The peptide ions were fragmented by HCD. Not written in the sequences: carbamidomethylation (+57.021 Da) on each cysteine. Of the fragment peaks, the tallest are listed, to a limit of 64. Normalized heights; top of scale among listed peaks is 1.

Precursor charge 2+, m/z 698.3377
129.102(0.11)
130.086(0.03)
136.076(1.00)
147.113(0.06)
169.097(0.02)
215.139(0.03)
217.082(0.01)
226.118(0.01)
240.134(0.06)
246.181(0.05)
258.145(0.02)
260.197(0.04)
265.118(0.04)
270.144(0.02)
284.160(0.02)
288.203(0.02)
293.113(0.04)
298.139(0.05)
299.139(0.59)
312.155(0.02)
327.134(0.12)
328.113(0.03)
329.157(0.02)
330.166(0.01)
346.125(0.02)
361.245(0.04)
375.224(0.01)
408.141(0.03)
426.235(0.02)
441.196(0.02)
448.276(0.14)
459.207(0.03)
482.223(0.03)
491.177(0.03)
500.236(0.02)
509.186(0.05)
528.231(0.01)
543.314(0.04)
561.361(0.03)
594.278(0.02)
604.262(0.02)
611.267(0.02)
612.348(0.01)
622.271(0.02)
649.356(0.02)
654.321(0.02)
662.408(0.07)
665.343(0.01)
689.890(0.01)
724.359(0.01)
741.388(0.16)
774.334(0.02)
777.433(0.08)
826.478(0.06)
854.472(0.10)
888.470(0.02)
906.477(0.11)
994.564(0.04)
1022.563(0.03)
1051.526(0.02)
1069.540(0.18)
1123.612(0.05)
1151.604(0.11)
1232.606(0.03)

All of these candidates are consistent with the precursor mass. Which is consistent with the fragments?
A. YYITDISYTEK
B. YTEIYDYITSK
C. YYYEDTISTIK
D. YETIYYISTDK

C (YYYEDTISTIK).

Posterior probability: 0.99
Assignments:
- y1, 147.113
- y2, 260.197
- y3, 361.245
- y4, 448.276
- y5, 561.361
- y6, 662.408
- y7, 777.433
- y8, 906.477
- y9, 1069.540
- y10, 1232.606
- b2, 327.134
- y1-H2O, 129.102
- y1-NH3, 130.086
- y8-H2O, 888.470
- y9-H2O, 1051.526
- a2, 299.139
- int TI, 215.139
- int DT, 217.082
- int YE-CO, 265.118
- int YE, 293.113
- int DTI-H2O, 312.155
- int EDT-H2O, 328.113
- int DTI, 330.166
- int EDT, 346.125
- int YED, 408.141
- int EDTI, 459.207
- int YEDT, 509.186
- Imm-Y, 136.076